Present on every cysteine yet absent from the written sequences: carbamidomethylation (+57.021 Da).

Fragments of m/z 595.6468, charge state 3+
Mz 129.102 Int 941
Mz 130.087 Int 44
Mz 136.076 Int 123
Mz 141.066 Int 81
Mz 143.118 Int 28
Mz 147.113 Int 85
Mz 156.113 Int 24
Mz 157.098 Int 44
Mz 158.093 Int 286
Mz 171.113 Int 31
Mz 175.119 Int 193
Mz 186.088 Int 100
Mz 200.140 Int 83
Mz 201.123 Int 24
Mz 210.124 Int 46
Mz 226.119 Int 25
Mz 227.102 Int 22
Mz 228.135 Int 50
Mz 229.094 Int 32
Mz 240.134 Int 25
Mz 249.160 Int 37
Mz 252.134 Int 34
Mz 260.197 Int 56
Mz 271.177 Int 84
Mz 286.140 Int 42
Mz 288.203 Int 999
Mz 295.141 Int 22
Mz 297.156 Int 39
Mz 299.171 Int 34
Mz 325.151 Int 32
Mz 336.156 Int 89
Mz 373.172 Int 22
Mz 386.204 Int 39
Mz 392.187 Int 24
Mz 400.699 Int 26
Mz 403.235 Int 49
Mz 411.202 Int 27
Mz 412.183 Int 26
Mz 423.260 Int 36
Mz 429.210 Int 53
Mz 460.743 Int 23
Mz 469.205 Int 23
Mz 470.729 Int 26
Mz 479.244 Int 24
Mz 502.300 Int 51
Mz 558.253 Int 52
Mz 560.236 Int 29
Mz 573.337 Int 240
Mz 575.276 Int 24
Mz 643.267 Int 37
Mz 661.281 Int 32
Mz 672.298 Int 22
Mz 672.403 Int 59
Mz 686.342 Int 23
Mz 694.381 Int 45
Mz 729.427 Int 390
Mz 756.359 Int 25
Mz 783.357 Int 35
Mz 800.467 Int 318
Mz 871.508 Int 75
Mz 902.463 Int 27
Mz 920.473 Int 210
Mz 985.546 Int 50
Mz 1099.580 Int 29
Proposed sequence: NAKDEKNNAAGVAVDLR [high, 99%]
Elemental formula: C73H125N25O27; Monoisotopic mass: 1783.9177 Da; Bonds covered: 14 of 16; Protein's organism: Treponema denticola; Measured neutral mass: 1783.919 Da; Residues whose order the peaks leave open: N1-A2, K3-D4
Assignments: y1 +R = 175.119; y2 +L = 288.203; y3 +D = 403.235; y4 +V = 502.300; y5 +A = 573.337; y6 +V = 672.403; y7 +G = 729.427; y8 +A = 800.467; y9 +A = 871.508; y10 +N = 985.546; y11 +N = 1099.580; b2 +NA = 186.088; b4 +KD = 429.210; b5 +E = 558.253; b6 +K = 686.342; b7++ +N = 400.699; y2-NH3 = 271.177; y3-NH3 = 386.204; b3-NH3 = 297.156; b4-H2O = 411.202; b4-NH3 = 412.183; b7-NH3++ = 392.187; a2 = 158.093; int GV-CO = 129.102; int VA-CO = 143.118; int GV = 157.098; int VA = 171.113; int AK = 200.140; int AGV = 228.135; int NN = 229.094; int AVD = 286.140; int AAGV = 299.171; int KDE = 373.172

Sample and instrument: organism=Treponema denticola ATCC 35405. Conditions of this sample: strain: ATCC 35405. The proteins had been digested by trypsin. The measurements used Q Exactive as the mass spectrometer and HCD for fragmentation.